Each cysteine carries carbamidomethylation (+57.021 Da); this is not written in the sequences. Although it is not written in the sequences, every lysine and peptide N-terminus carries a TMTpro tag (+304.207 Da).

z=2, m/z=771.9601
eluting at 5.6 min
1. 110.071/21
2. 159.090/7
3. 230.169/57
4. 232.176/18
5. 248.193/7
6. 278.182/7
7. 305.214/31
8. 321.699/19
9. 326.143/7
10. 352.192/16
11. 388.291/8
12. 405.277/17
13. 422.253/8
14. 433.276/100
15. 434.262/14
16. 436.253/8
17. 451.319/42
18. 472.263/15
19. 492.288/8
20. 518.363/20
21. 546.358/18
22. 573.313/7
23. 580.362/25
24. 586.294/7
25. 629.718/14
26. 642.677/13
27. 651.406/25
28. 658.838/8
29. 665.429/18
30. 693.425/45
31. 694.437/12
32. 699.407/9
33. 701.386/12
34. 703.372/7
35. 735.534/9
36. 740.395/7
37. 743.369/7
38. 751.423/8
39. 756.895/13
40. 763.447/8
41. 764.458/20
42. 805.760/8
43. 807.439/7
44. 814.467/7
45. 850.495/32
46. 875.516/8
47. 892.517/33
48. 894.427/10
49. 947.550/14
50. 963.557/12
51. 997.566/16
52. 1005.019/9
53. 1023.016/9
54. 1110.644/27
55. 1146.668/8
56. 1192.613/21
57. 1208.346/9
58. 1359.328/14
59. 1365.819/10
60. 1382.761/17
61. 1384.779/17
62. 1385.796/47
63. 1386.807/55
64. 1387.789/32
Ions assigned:
y(1)+: 451.319
y(2)+: 580.362
y(3)+: 651.406
y(5)+: 850.495
y(6)+: 997.566
y(7)+: 1110.644
b(1)+: 433.276
b(2)+: 546.358
b(3)+: 693.425
b(4)+: 764.458
b(5)+: 892.517
b(6)+: 963.557
a(1)+: 405.277
a(2)+: 518.363
a(3)+: 665.429
p-NH3++: 763.447
cleaved tag: 305.214
Matches:
* QLFAQAEK (confidence 0.99)
Elemental formula: C58[13C]14H117N13[15N]4O19
Precursor mass error: -0.4 ppm
Bond coverage: 7 of 7
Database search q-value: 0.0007
Protein: Leucine zipper transcription factor-like protein 1 (LZTFL1, Q9NQ48)
Position in protein: 86-93
Measured neutral mass: 1541.906 Da
Residues the ladder does not order: none

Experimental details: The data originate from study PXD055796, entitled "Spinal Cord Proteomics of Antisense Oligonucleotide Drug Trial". Organism of origin: Homo sapiens. Recorded for this sample: run type: fraction series; material: spinal cord tissue; extract: high-pH reversed-phase peptide fraction; fraction: 06. Cleaved with trypsin. Acquisition: HCD on Orbitrap Astral.